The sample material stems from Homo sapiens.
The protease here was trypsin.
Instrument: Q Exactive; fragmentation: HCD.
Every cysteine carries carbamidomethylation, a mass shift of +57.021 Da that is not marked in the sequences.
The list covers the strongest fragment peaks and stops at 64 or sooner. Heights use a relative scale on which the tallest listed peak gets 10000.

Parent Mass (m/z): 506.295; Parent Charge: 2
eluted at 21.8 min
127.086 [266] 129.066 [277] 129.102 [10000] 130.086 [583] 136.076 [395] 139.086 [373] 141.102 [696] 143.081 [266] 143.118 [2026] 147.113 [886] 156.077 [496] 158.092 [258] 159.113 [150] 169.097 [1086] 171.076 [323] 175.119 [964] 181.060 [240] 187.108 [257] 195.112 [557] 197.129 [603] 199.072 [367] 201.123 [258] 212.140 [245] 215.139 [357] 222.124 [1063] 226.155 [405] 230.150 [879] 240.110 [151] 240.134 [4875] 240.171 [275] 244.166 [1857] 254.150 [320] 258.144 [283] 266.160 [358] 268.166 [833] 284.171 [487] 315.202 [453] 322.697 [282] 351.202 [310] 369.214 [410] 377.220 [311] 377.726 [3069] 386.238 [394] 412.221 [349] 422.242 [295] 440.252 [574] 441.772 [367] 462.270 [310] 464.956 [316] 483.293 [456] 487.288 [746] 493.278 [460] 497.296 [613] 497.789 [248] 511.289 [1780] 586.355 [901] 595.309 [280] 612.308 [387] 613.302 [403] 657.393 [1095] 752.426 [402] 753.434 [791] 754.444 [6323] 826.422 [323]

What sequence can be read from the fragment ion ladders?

The uncharged mass of the precursor at m/z 506.295 (2+) is 1010.575 Da.

In the y series, reading runs from the C-terminus and begins at water plus a proton (19.018):
y1 147.113: +128.095 = K
y2 244.166: +97.053 = P
y3 315.202: +71.036 = A
y4 386.238: +71.036 = A
y5 487.288: +101.050 = T
y6 586.355: +99.067 = V
y7 657.393: +71.038 = A
y8 754.444: +97.051 = P
Beyond the last y ion, up to the whole peptide (MH+): 257.14 = maybe E + K, or R + T; order not shown

That gives <257.14>PAVTAAPK; these steps do not settle the rest.

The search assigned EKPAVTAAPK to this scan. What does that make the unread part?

EK accounts for the 257.14 gap (calc. 257.138).
Its calculated mass is 1010.576 Da, and the precursor gives 1010.575.

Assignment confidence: 99%
Assignments: 129.10 [y1-18] | 130.09 [y1-17] | 141.10 [PA-28 internal] | 143.08 [AA internal] | 147.11 [y1] | 169.10 [PA internal] | 201.12 [VT internal] | 226.16 [y2-18] | 230.15 [a2] | 240.13 [b2-18] | 244.17 [y2] | 254.15 [b5-18(2+)] | 258.14 [b2] | 268.17 [PAV internal] | 315.20 [y3] | 369.21 [y4-17] | 377.73 [y8(2+)] | 386.24 [y4] | 440.25 [PAVTA internal] | 441.77 [y9(2+)] | 487.29 [y5] | 511.29 [PAVTAA internal] | 586.36 [y6] | 657.39 [y7] | 754.44 [y8]